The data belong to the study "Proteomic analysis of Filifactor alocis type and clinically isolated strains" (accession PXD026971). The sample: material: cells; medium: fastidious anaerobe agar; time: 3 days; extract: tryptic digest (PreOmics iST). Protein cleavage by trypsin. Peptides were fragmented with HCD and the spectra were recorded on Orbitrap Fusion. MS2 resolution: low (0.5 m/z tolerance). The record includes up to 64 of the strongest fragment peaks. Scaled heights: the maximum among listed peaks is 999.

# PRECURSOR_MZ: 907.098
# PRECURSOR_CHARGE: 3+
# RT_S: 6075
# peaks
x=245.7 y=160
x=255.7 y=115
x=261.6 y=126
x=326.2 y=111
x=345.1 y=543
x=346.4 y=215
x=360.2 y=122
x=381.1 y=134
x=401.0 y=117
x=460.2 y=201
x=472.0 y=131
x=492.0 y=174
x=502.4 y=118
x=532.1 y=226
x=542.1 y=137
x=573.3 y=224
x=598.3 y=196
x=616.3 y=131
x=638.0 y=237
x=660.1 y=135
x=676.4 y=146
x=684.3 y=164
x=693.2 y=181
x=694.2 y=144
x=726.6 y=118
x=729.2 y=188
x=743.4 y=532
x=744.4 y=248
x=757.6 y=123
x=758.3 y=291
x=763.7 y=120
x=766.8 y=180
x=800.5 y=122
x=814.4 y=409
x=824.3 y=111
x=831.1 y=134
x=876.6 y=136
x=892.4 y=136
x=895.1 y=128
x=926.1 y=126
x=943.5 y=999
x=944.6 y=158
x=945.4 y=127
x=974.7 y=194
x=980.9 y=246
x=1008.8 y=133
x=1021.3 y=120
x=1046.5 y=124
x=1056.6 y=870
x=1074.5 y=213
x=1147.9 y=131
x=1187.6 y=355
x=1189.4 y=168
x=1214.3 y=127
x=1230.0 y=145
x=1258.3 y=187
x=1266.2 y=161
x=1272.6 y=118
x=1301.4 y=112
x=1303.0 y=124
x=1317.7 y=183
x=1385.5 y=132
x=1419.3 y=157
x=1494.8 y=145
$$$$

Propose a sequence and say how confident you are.
* GM(ox)GFDAFREEYVNMIEAGIIDPTK: highly likely
* GMGFDAFREEYVNM(ox)IEAGIIDPTK: less likely
Too few site-determining ions to place the modification firmly.

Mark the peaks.
345.1: y3
381.1: a4
460.2: y4
573.3: y5
743.4: y7
744.4: y7 iso1
766.8: b13++
814.4: y8
943.5: y9
944.6: y9 iso1
1056.6: y10
1074.5: b19++
1187.6: y11
1258.3: y22++